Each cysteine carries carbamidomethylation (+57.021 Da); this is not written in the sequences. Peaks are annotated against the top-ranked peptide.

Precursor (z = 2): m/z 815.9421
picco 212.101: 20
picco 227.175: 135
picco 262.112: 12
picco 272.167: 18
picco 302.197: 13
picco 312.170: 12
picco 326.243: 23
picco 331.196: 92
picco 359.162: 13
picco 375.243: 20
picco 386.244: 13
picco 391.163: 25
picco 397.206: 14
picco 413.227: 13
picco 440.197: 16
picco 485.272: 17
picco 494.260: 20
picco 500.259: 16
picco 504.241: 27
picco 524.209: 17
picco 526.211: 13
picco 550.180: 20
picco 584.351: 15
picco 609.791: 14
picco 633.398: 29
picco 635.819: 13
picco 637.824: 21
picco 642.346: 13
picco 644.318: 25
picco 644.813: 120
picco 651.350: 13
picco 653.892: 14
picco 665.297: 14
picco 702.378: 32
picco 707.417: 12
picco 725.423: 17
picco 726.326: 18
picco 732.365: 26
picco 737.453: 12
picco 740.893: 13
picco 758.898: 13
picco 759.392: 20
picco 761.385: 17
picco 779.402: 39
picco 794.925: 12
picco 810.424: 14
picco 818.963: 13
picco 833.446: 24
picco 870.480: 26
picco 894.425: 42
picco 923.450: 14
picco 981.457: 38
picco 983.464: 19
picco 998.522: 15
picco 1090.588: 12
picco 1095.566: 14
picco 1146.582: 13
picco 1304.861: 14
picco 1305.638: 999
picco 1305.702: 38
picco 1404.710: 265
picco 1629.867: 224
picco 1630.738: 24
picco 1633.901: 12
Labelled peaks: 1305.638 = y11, 1404.710 = y12, 227.175 = b2, 644.813 = y11-NH3^2+, 894.425 = y7, 779.402 = y6, 981.457 = y8, 633.398 = b6-NH3, 644.318 = y11-H2O^2+, 326.243 = b3, 759.392 = y13^2+, 212.101 = int(PN), 761.385 = y6-H2O, 737.453 = b7
Leading candidate: LLVPNLSDNTIFER, probability 0.90
Formula: C73H119N19O23 | Theoretical neutral mass: 1629.8726 Da | Intensity explained: 61% | Species: Saccharomyces cerevisiae | Order not shown by the fragments: P4-L6, N9-R14

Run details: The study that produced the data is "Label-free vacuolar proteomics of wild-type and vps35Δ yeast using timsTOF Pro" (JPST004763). Sample species: Saccharomyces cerevisiae. Sample conditions: strain: BY4741; material: isolated vacuoles; genotype: vps35 deletion; time: stationary phase. The peptides result from digestion with trypsin. Instrument = timsTOF Pro.